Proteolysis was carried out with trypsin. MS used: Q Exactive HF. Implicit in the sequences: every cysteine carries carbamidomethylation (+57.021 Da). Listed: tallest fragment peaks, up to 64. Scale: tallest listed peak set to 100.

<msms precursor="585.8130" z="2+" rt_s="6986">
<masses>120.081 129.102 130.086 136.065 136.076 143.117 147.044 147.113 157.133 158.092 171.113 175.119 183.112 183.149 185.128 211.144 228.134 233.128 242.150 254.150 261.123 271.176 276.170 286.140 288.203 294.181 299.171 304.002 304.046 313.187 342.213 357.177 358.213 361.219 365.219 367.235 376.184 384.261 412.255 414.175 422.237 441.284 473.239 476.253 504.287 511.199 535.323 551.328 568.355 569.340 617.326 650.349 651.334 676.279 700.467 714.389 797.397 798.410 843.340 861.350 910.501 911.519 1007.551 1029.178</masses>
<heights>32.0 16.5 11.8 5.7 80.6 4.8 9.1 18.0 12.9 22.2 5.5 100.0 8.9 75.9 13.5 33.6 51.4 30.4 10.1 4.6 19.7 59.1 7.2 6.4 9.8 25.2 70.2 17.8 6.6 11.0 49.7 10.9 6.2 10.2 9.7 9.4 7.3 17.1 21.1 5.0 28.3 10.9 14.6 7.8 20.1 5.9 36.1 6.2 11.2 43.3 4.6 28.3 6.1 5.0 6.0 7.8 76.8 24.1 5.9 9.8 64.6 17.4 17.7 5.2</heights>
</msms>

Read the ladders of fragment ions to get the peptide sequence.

Given a precursor m/z of 585.8130 and a charge of 2+, the neutral mass equals 1169.611 Da.

y series, read from the C-terminus, starting from water plus a proton (19.018):
y1 147.113: +128.095 = K
y2 294.181: +147.068 = F
y3 365.219: +71.038 = A
y4 422.237: +57.018 = G
y5 535.323: +113.086 = L/I
y6 650.349: +115.026 = D
y8 910.501: +260.152 = perhaps F + L/I (order unknown)
y9 1007.551: +97.050 = P
From the end of the y ladder to the whole peptide (MH+): 163.07 = Y

What the steps support is YP{260.152}DLGAFK; they leave the rest open. L is written for L/I.

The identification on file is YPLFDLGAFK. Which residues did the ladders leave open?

260.152 = LF (calculated 260.152)
Its calculated mass is 1169.612 Da, and the precursor gives 1169.611.

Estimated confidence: very strong, 99%
Interpreted peaks:
| m/z | ion |
|---|---|
| 120.081 | F immonium |
| 129.102 | y1-H2O |
| 130.086 | y1-NH3 |
| 136.076 | Y immonium |
| 147.113 | y1 |
| 233.128 | a2 |
| 242.150 | internal LGA |
| 261.123 | b2 |
| 276.170 | y2-H2O |
| 286.140 | internal DLG |
| 294.181 | y2 |
| 357.177 | internal DLGA |
| 358.213 | internal PLF |
| 365.219 | y3 |
| 376.184 | internal LFD |
| 422.237 | y4 |
| 473.239 | internal PLFD |
| 504.287 | y9^2+ |
| 535.323 | y5 |
| 650.349 | y6 |
| 910.501 | y8 |
| 1007.551 | y9 |